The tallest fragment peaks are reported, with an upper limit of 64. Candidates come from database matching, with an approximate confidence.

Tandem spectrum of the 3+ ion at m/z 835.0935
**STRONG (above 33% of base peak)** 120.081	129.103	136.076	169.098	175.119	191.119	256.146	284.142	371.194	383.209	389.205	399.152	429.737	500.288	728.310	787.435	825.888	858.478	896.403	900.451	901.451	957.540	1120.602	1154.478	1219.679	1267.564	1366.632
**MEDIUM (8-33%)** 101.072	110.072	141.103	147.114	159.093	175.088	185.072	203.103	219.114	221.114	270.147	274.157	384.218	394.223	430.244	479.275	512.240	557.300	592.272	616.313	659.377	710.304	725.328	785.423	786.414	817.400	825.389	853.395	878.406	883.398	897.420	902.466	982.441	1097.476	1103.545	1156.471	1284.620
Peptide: KGSVTSVQAVYVPADDLTDPAPATT 0.90
Mods: none
Chemical formula: C109H175N27O40
Share of listed intensity explained: 39%
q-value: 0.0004
From protein: ATP synthase subunit beta, mitochondrial (ATP2, P00830)
Residues: 334-358
Organism: Saccharomyces cerevisiae
Neutral mass: 2502.259 Da
Peak assignments: Imm-Y 136.076 | y4 389.205 | b10 957.540 | b11 1120.602 | b9 858.478 | b12 1219.679 | b2-NH3 169.098 | int PADD 399.152 | b9^2 429.737 | y4-H2O 371.194 | b8 787.435 | int PAT 270.147 | y2 221.114 | y6 557.300 | b8^2 394.223 | int PADDL 512.240 | b10^2 479.275 | Imm-Q 101.072 | b7 659.377 | y2-H2O 203.103 | y13 1284.620

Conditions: The specimen is from Saccharomyces cerevisiae. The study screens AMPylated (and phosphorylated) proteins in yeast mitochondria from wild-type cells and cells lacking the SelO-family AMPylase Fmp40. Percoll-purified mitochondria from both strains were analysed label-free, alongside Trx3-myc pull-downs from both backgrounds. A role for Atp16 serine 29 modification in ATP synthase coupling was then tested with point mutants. Conditions of this sample: material: mitochondria; genotype: fmp40 deletion; method: Orbitrap Exploris 480, DDA positive mode. Digestion protease: trypsin. Acquired with HCD fragmentation.